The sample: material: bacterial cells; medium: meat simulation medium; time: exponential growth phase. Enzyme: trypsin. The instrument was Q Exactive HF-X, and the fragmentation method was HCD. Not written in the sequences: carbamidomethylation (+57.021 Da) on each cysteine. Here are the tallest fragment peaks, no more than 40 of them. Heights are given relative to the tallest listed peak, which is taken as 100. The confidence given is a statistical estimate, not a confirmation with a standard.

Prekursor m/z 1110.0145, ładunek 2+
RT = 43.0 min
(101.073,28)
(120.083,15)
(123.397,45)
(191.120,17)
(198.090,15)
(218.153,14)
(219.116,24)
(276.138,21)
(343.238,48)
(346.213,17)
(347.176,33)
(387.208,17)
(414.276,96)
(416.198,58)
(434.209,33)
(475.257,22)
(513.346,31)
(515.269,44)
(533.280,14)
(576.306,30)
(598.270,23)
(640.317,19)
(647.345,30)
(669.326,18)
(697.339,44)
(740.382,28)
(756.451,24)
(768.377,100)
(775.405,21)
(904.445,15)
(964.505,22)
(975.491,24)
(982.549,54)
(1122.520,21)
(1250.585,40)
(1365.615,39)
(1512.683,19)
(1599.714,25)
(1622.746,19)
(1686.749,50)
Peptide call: AFQSVSSFDGAM(+15.99)AEQATEQAK
Estimated probability: 0.99
Other candidates: none in contention
Chemical formula: C93H143N25O36S | Explained intensity: 54% | Cleavages seen: 17 of 20 | Measured neutral mass: 2218.014 Da | Order not shown by the fragments: A1-F2, G10-A11, A20-K21
Matched peaks: y2 +AK = 218.153; y3 +Q = 346.213; y4 +E = 475.257; y5 +T = 576.306; y6 +A = 647.345; y7 +Q = 775.405; y8 +E = 904.445; y9 +A = 975.491; y10 +M(+15.99) = 1122.520; y12 +GA = 1250.585; y13 +D = 1365.615; y14 +F = 1512.683; y15 +S = 1599.714; y16 +S = 1686.749; b2 +AF = 219.116; b3 +Q = 347.176; b4 +S = 434.209; b5 +V = 533.280; y16-CH4SO = 1622.746; b4-H2O = 416.198; b5-H2O = 515.269; a2 = 191.120; int FQ = 276.138; imm. Q = 101.073; imm. F = 120.083